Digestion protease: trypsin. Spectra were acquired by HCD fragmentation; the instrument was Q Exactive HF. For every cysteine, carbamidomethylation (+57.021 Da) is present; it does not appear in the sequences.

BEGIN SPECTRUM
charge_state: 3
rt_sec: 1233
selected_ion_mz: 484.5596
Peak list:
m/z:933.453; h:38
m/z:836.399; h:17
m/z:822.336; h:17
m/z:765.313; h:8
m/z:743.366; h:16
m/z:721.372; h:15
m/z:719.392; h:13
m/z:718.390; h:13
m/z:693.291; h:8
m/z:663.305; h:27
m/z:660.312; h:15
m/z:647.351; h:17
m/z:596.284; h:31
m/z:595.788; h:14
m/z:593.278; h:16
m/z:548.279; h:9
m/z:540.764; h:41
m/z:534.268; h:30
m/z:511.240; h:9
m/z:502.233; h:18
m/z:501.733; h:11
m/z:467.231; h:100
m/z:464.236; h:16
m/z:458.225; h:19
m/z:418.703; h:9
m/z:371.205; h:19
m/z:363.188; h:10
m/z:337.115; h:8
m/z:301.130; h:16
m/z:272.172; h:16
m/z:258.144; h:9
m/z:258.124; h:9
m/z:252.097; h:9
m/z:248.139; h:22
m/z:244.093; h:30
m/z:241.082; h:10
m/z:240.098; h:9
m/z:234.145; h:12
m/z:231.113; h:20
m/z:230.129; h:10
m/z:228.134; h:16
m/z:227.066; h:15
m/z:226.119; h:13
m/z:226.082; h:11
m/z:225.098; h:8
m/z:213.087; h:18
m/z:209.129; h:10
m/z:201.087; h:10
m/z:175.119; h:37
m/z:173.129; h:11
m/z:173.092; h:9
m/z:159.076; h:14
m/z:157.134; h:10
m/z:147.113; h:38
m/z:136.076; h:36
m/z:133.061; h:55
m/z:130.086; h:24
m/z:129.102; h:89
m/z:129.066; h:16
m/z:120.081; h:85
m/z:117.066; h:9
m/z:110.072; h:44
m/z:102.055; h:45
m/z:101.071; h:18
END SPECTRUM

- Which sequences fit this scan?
  * DQQFPDKETSEK	99%

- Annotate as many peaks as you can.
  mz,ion
147.113,y1
363.188,y3
464.236,y4
593.278,y5
721.372,y6
836.399,y7
418.703,y7++
933.453,y8
467.231,y8++
540.764,y9++
244.093,b2
129.102,y1-H2O
130.086,y1-NH3
258.144,y2-H2O
173.092,y3-H2O++
458.225,y8-H2O++
595.788,y10-H2O++
596.284,y10-NH3++
660.312,y11-NH3++
226.082,b2-H2O
227.066,b2-NH3
213.087,PD internal
101.071,Q immonium
102.055,E immonium
120.081,F immonium

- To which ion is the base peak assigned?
  m/z 467.231 corresponds to y8++, i.e. the last 8 residues (PDKETSEK), charge 2+.

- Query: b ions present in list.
  b2.